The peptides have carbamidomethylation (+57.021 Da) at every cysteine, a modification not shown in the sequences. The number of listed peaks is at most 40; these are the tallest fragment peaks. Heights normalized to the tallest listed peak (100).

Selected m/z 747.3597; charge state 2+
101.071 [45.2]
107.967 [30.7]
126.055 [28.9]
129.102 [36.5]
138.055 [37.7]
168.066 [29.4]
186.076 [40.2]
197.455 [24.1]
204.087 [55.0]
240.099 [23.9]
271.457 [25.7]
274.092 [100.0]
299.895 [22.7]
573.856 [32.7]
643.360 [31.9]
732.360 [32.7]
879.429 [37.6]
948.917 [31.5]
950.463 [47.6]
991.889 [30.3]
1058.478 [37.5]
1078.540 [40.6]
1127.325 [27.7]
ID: WTQQAFSSPGSAAR, 0.90
Modifications: none
Elemental formula: C65H96N20O21
Mass error: -0.7 ppm
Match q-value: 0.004
Precursor neutral mass: 1492.705 Da
Fragment assignments: 101.071 [immonium Q], 732.360 [y8], 879.429 [y9], 950.463 [y10], 1078.540 [y11]

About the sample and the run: The sample comes from Mus musculus. Sample conditions: material: cerebrospinal fluid; time: adult. Cleaved with trypsin. MS2 spectra: HCD, acquired on Q Exactive.